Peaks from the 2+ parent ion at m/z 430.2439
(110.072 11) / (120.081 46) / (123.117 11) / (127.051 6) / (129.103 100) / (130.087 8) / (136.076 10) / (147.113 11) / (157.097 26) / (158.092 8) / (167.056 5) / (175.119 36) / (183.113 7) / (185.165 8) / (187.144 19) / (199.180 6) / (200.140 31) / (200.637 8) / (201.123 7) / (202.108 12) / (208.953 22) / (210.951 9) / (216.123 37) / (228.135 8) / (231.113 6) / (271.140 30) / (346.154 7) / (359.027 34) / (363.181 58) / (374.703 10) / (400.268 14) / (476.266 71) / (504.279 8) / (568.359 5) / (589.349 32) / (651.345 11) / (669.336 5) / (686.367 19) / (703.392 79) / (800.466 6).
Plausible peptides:
1. GVNLLGMR: 0.99
Chemical formula: C36H66N12O10S; Monoisotopic mass: 858.4746 Da; Precursor error: -1.5 ppm; Explained intensity: 60%; Bond coverage: 5 of 7; Protein match: Nucleolar protein 56 (Tb08.10J17.600, Q580Z5); Position in protein: 186-193; Neutral mass: 858.473 Da
Ions assigned: [(129.103, "a2+"), (703.392, "y6+"), (476.266, "y4+"), (363.181, "y3+"), (175.119, "y1+"), (589.349, "y5+"), (200.140, "internal NL-CO"), (271.140, "b3+"), (157.097, "b2+"), (686.367, "y6-NH3+"), (228.135, "internal NL"), (158.092, "y1-NH3+"), (346.154, "y3-NH3+")]

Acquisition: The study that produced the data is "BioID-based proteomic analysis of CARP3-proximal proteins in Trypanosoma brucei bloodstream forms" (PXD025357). This one is from Trypanosoma brucei. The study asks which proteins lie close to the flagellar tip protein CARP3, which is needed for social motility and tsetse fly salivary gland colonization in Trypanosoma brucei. Enzymatic digestion was performed using trypsin. Recorded on Q Exactive. Fragment m/z values are singly charged equivalents where a charge could be assigned, and as recorded otherwise.